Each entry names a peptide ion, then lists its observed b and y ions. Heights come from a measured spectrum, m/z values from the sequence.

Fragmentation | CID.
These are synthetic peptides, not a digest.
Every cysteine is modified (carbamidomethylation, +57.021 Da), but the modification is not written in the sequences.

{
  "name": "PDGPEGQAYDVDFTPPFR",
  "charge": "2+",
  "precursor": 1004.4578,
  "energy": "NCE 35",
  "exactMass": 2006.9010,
  "peakList": [[419.240, 4, "y3"], [496.204, 10, "b5"], [516.293, 100, "y4"], [553.225, 2, "b6"], [617.341, 23, "y5"], [628.801, 1, "y10(2+)"], [664.320, 3, "y11(2+)"], [681.284, 13, "b7"], [752.321, 9, "b8"], [764.409, 48, "y6"], [869.907, 9, "y15(2+)"], [879.436, 44, "y7"], [898.418, 46, "y16(2+)"], [915.384, 9, "b9"], [955.931, 1, "y17(2+)"], [978.504, 40, "y8"], [1030.411, 26, "b10"], [1093.531, 42, "y9"], [1129.480, 11, "b11"], [1244.507, 28, "b12"], [1256.595, 49, "y10"], [1327.632, 50, "y11"], [1391.575, 7, "b13"], [1455.690, 7, "y12"], [1492.623, 22, "b14"], [1512.712, 26, "y13"], [1641.754, 1, "y14"], [1833.797, 1, "b17"]]
}

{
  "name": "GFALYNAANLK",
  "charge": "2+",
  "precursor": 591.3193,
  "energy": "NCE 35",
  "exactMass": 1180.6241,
  "peakList": [[205.097, 12, "b2"], [260.197, 6, "y2"], [276.134, 32, "b3"], [374.240, 19, "y3"], [389.218, 21, "b4"], [397.214, 1, "y7(2+)"], [445.277, 16, "y4"], [453.756, 3, "y8(2+)"], [489.274, 19, "y9(2+)"], [516.314, 13, "y5"], [552.282, 21, "b5"], [630.357, 41, "y6"], [666.325, 4, "b6"], [737.362, 6, "b7"], [793.420, 100, "y7"], [808.399, 11, "b8"], [906.504, 29, "y8"], [922.442, 7, "b9"], [977.541, 19, "y9"], [1035.526, 6, "b10"]]
}

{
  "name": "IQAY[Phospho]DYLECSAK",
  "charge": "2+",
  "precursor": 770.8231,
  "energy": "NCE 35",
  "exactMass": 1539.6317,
  "peakList": [[242.150, 11, "b2"], [305.182, 4, "y3"], [313.187, 6, "b3"], [465.213, 16, "y4"], [493.218, 2, "y8(2+)"], [556.217, 5, "b4"], [594.255, 28, "y5"], [614.733, 2, "y9(2+)"], [650.252, 6, "y10(2+)"], [671.244, 15, "b5"], [707.339, 23, "y6"], [714.281, 16, "y11(2+)"], [834.307, 6, "b6"], [870.403, 16, "y7"], [947.391, 10, "b7"], [985.430, 16, "y8"], [1076.434, 10, "b8"], [1228.459, 27, "y9"], [1236.464, 3, "b9"], [1299.496, 100, "y10"], [1394.533, 3, "b11"]]
}

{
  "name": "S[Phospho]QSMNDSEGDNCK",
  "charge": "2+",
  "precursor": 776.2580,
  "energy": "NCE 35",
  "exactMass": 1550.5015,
  "peakList": [[296.064, 17, "b2"], [307.143, 16, "y2"], [361.642, 2, "y6(2+)"], [383.096, 12, "b3"], [421.186, 34, "y3"], [514.137, 12, "b4"], [519.693, 6, "y9(2+)"], [536.213, 14, "y4"], [593.235, 83, "y5"], [628.180, 26, "b5"], [628.730, 8, "y11(2+)"], [692.759, 7, "y12(2+)"], [722.277, 42, "y6"], [743.207, 33, "b6"], [809.309, 60, "y7"], [830.239, 5, "b7"], [924.336, 58, "y8"], [959.281, 4, "b8"], [1016.303, 2, "b9"], [1038.379, 100, "y9"], [1131.330, 20, "b10"], [1169.420, 32, "y10"], [1245.373, 2, "b11"], [1256.452, 54, "y11"], [1405.403, 2, "b12"]]
}

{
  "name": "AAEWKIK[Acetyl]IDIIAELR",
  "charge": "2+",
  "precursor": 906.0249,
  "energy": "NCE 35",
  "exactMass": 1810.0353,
  "peakList": [[272.124, 3, "b3"], [288.203, 9, "y2"], [415.243, 1, "y7(2+)"], [417.246, 6, "y3"], [435.248, 1, "b7(2+)"], [458.203, 15, "b4"], [471.785, 6, "y8(2+)"], [488.283, 10, "y4"], [586.298, 7, "b5"], [601.367, 13, "y5"], [613.379, 2, "y10(2+)"], [662.387, 3, "b11(2+)"], [677.427, 33, "y11(2+)"], [697.906, 2, "b12(2+)"], [699.382, 37, "b6"], [714.451, 37, "y6"], [762.427, 6, "b13(2+)"], [770.466, 80, "y12(2+)"], [818.969, 3, "b14(2+)"], [829.478, 57, "y7"], [834.988, 17, "y13(2+)"], [869.488, 36, "b7"], [870.506, 16, "y14(2+)"], [942.562, 54, "y8"], [982.572, 26, "b8"], [1097.599, 18, "b9"], [1112.667, 100, "y9"], [1210.683, 8, "b10"], [1225.751, 99, "y10"], [1323.767, 12, "b11"], [1353.846, 19, "y11"], [1394.804, 5, "b12"], [1523.847, 7, "b13"], [1539.926, 2, "y12"], [1636.931, 3, "b14"]]
}

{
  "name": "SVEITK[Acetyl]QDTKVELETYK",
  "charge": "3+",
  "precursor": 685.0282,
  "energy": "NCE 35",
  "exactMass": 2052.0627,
  "peakList": [[316.150, 5, "b3"], [411.224, 5, "y3"], [429.234, 3, "b4"], [441.234, 1, "y7(2+)"], [505.282, 2, "y8(2+)"], [530.282, 3, "b5"], [540.266, 6, "y4"], [555.806, 11, "y9(2+)"], [586.812, 11, "b10(2+)"], [613.319, 4, "y10(2+)"], [636.346, 5, "b11(2+)"], [653.350, 12, "y5"], [677.348, 6, "y11(2+)"], [700.388, 4, "b6"], [700.867, 3, "b12(2+)"], [757.409, 5, "b13(2+)"], [762.401, 12, "y12(2+)"], [782.393, 9, "y6"], [812.925, 33, "y13(2+)"], [821.930, 3, "b14(2+)"], [828.446, 1, "b7"], [869.467, 30, "y14(2+)"], [872.454, 2, "b15(2+)"], [881.461, 5, "y7"], [933.988, 100, "y15(2+)"], [943.473, 1, "b8"], [1044.521, 2, "b9"], [1110.604, 5, "y9"], [1172.616, 2, "b10"]]
}

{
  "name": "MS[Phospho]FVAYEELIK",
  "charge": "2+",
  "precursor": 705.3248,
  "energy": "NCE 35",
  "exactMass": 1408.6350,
  "peakList": [[260.197, 4, "y2"], [299.046, 4, "b2"], [316.187, 4, "y5(2+)"], [373.281, 5, "y3"], [446.115, 3, "b3"], [482.771, 1, "y8(2+)"], [502.324, 14, "y4"], [545.183, 15, "b4"], [556.305, 4, "y9(2+)"], [616.220, 5, "b5"], [631.366, 32, "y5"], [779.283, 2, "b6"], [794.429, 56, "y6"], [865.467, 100, "y7"], [908.326, 2, "b7"], [964.535, 25, "y8"], [1037.369, 1, "b8"], [1111.603, 9, "y9"], [1263.537, 3, "b10"], [1278.602, 3, "y10"]]
}

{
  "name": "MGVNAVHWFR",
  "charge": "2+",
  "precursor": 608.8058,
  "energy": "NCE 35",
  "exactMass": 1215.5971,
  "peakList": [[175.119, 2, "y1"], [189.069, 3, "b2"], [288.138, 6, "b3"], [322.187, 17, "y2"], [372.701, 3, "y5(2+)"], [402.181, 4, "b4"], [408.219, 2, "y6(2+)"], [448.216, 2, "b8(2+)"], [465.241, 32, "y7(2+)"], [473.218, 13, "b5"], [508.267, 57, "y3"], [514.775, 25, "y8(2+)"], [521.750, 2, "b9(2+)"], [543.286, 29, "y9(2+)"], [572.286, 13, "b6"], [645.326, 100, "y4"], [709.345, 34, "b7"], [744.394, 54, "y5"], [815.431, 28, "y6"], [895.424, 15, "b8"], [929.474, 35, "y7"], [1028.542, 2, "y8"], [1042.493, 15, "b9"], [1085.564, 5, "y9"]]
}

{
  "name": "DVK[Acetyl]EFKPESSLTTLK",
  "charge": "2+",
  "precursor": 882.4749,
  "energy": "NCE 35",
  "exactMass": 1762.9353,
  "peakList": [[260.197, 1, "y2"], [361.245, 4, "y3"], [385.208, 20, "b3"], [462.292, 3, "y4"], [508.258, 2, "b8(2+)"], [514.251, 19, "b4"], [575.376, 6, "y5"], [595.290, 1, "b10(2+)"], [625.853, 2, "y11(2+)"], [651.832, 4, "b11(2+)"], [661.319, 18, "b5"], [662.408, 3, "y6"], [690.374, 1, "y12(2+)"], [702.356, 2, "b12(2+)"], [749.440, 6, "y7"], [752.880, 2, "b13(2+)"], [775.427, 36, "y13(2+)"], [789.414, 3, "b6"], [824.961, 22, "y14(2+)"], [975.536, 100, "y9"], [1015.509, 6, "b8"], [1102.542, 3, "b9"], [1103.631, 23, "y10"], [1189.573, 3, "b10"], [1250.699, 31, "y11"], [1302.658, 2, "b11"], [1379.742, 15, "y12"], [1403.705, 5, "b12"], [1504.753, 5, "b13"], [1617.837, 4, "b14"]]
}